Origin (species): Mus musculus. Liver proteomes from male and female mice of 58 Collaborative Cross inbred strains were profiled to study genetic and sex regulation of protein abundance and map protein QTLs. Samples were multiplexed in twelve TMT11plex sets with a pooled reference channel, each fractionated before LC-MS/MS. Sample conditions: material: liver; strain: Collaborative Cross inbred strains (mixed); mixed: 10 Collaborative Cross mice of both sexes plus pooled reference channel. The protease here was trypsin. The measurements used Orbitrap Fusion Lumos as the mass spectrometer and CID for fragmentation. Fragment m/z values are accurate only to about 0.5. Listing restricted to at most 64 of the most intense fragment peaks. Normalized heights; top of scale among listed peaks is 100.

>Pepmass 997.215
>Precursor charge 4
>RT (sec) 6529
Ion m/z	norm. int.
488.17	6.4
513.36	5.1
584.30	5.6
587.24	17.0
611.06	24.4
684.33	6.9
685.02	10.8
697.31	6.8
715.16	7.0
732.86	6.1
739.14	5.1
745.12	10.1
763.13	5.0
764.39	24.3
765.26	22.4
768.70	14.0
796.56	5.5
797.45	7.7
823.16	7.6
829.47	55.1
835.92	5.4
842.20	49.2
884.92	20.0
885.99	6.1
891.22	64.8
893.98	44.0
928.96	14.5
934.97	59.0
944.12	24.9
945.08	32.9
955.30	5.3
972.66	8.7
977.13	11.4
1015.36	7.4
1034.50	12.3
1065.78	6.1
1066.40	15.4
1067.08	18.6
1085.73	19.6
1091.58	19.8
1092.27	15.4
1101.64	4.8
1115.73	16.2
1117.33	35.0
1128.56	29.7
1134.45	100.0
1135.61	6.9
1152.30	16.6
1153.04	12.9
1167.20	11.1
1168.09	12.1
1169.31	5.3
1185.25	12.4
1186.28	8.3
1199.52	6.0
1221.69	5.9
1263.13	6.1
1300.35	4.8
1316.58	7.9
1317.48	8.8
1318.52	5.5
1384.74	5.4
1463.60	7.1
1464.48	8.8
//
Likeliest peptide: NEEDVGAGDQGLMFGYATDETEEC(cam)M(ox)PLTIVLAHK(tmt)
P(correct): 0.98
Modified residues: carbamidomethylation on C24, oxidation on M25 and a TMT 6/10/11-plex tag on K34
Molecular formula: C167[13C]4H266N41[15N]O61S3
Share of listed intensity explained: 33%
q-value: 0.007
Source protein: S-adenosylmethionine synthase isoform type-1 (Mat1a, Q91X83)
Residues: 127-160
Taxon: Mus musculus
Precursor neutral mass: 3984.831 Da
Order not fixed by the main ion series: N1-D4, G6-A7, G8-Q10, G11-M13, G15-Y16, A17-E20, T21-E23, P26-I29, V30-L31, H33-K34
Fragment assignments: 891.22 y21+++ | 842.20 y20+++ | 944.12 y14++ | 611.06 y9++ | 764.39 y11++ | 1091.58 y27+++ | 587.24 b5 | 1152.30 y18++ | 1066.40 y16++ or y26-H2O+++ | 768.70 y18+++ | 977.13 b19-H2O++ | 1167.20 y30+++ | 1316.58 b13 | 1015.36 b10 | 1463.60 b14 | 715.16 b7 | 684.33 y10++ | 488.17 b4 | 584.30 y3 | 796.56 y5 | 513.36 y2